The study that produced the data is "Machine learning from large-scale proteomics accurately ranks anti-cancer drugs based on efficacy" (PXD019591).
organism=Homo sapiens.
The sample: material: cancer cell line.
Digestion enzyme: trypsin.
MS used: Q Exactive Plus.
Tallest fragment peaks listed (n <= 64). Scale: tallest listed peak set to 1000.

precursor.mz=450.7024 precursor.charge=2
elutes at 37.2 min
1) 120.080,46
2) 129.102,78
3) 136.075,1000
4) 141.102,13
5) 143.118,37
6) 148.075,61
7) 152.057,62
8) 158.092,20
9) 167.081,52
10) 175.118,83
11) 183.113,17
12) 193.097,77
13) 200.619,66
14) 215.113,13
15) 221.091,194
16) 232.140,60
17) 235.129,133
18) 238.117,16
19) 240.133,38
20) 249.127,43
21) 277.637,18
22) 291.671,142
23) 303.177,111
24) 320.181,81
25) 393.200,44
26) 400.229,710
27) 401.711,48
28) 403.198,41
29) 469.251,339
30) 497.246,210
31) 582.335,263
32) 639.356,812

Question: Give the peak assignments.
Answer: y1 175.118; y2 232.140; y3 303.177; y4 400.229; y4^2+ 200.619; b2 221.091; y1-NH3 158.092; y2-NH3 215.113; y5-H3PO4 469.251; y5-H3PO4^2+ 235.129; y6-H3PO4 582.335; y6-H3PO4^2+ 291.671; y7-H3PO4 639.356; y7-H3PO4^2+ 320.181; b4-H3PO4 403.198; a2 193.097; precursor-H3PO4^2+ 401.711; imm. Y 136.075

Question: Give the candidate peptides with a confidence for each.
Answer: YGLS[Phospho]PAGR
Estimated probability: 0.99

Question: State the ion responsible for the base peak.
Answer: m/z 136.075 is labelled imm. Y, which refers to the immonium ion of tyrosine.